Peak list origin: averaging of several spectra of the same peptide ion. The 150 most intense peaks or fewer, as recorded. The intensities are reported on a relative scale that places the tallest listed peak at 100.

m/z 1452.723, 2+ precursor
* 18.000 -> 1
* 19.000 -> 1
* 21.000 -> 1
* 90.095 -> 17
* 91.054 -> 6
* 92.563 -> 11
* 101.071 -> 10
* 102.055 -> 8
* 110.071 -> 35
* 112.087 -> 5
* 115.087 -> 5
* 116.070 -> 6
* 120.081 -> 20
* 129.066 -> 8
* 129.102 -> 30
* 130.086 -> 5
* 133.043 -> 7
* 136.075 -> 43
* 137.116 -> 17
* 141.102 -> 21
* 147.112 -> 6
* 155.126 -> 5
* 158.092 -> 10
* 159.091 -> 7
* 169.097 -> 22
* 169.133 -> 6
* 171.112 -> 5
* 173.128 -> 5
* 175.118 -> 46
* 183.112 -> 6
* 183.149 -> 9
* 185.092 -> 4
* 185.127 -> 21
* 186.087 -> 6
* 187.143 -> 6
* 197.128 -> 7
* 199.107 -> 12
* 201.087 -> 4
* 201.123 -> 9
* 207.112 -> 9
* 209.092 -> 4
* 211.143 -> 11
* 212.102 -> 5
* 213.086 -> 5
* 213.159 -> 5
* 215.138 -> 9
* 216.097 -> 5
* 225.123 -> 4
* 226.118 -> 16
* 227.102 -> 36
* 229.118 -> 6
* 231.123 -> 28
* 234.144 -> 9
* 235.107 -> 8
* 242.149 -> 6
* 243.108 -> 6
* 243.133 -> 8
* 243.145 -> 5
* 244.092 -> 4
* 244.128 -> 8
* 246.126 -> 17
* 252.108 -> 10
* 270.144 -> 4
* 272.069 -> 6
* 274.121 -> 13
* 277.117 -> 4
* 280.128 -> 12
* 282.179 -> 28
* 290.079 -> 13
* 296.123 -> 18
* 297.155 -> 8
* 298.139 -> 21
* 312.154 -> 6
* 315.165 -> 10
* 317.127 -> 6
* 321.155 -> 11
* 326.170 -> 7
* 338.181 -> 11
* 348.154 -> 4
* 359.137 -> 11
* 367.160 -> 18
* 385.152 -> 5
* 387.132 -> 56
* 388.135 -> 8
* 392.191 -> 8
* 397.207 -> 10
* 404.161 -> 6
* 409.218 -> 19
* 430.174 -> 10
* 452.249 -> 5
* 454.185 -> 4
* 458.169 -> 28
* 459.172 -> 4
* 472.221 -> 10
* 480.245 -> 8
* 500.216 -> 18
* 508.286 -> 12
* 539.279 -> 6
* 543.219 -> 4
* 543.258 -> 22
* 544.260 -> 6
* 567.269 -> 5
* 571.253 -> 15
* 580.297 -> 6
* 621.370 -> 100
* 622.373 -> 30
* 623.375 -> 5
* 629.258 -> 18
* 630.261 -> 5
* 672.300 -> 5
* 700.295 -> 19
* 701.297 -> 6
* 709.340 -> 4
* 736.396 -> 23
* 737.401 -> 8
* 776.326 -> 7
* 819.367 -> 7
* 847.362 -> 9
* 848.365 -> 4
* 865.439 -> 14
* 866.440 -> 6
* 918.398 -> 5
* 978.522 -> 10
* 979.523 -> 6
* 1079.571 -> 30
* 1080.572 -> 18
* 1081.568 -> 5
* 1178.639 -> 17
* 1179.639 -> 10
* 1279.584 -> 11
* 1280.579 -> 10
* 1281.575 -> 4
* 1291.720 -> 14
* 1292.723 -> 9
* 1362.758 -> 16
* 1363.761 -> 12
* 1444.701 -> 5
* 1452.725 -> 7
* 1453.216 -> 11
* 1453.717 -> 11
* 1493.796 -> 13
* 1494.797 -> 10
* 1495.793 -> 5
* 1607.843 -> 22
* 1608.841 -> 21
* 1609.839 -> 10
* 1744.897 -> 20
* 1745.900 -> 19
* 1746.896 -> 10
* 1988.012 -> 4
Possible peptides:
1) APEC(cam)IEFANKHNMALVTIEDLVAYR (prob. 0.99)
Modified residues: carbamidomethylation on C4
Chemical formula: C128H202N34O39S2
Calculated monoisotopic mass: 2903.4310 Da
Intensity explained: 75%
From protein: 3,4-dihydroxy-2-butanone 4-phosphate synthase (ribB, P0A7J0)
Position in protein: 185-209
Protein's organism: Escherichia coli
Order not shown by the fragments: A1-P2, N9-K10
Interpreted peaks: 175.118 y1, 338.181 y2, 409.218 y3, 508.286 y4, 621.370 y5, 736.396 y6, 865.439 y7, 978.522 y8, 1079.571 y9, 1178.639 y10, 1291.720 y11, 1362.758 y12, 1493.796 y13, 1607.843 y14, 1744.897 y15, 169.097 b2, 298.139 b3, 458.169 b4, 571.253 b5, 700.295 b6, 847.362 b7, 918.398 b8, 158.092 y1-NH3, 321.155 y2-NH3, 392.191 y3-NH3, 280.128 b3-H2O, 1279.584 b11-H2O, 141.102 a2, 270.144 a3, 430.174 a4, 543.258 a5, 672.300 a6, 819.367 a7, 1452.725 precursor 2+, 171.112 internal VA, 173.128 internal VT-CO, 183.112 internal VT-H2O, 185.127 internal AL, 186.087 internal AN, 187.143 internal TI-CO, 197.128 internal TI-H2O, 199.107 internal PE-CO, 201.123 internal VT, 207.112 internal AY-CO, 209.092 internal PE-H2O, 213.159 internal LV, 215.138 internal TI, 225.123 internal IE-H2O, 227.102 internal PE, 229.118 internal DL, 235.107 internal AY, 243.133 internal IE, 243.145 internal NK, 246.126 internal C(cam)I-CO, 252.108 internal HN, 272.069 internal EC(cam)-H2O, 274.121 internal C(cam)I, 277.117 internal EF, 290.079 internal EC(cam), 317.127 internal NMA, 348.154 internal EFA, 387.132 internal PEC(cam), 454.185 internal HNMA, 500.216 internal PEC(cam)I, 629.258 internal PEC(cam)IE, 776.326 internal PEC(cam)IEF, 102.055 E immonium, 110.071 H immonium, 112.087 R-NH3 immonium, 120.081 F immonium, 133.043 C(cam) immonium, 136.075 Y immonium, 388.135 internal PEC(cam) iso1, 459.172 b4 iso1, 544.260 a5 iso1, 622.373 y5 iso1, 623.375 y5 iso2, 630.261 internal PEC(cam)IE iso1, 701.297 b6 iso1, 737.401 y6 iso1, 848.365 b7 iso1, 866.440 y7 iso1, 979.523 y8 iso1, 1080.572 y9 iso1, 1081.568 y9 iso2, 1179.639 y10 iso1, 1280.579 b11-H2O iso1, 1281.575 b11-H2O iso2, 1292.723 y11 iso1, 1363.761 y12 iso1, 1453.216 precursor 2+ iso1, 1453.717 precursor 2+ iso2, 1494.797 y13 iso1, 1495.793 y13 iso2, 1608.841 y14 iso1, 1609.839 y14 iso2, 1745.900 y15 iso1, 1746.896 y15 iso2

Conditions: The origin of the sample is Escherichia coli. Method used for fragmentation: HCD.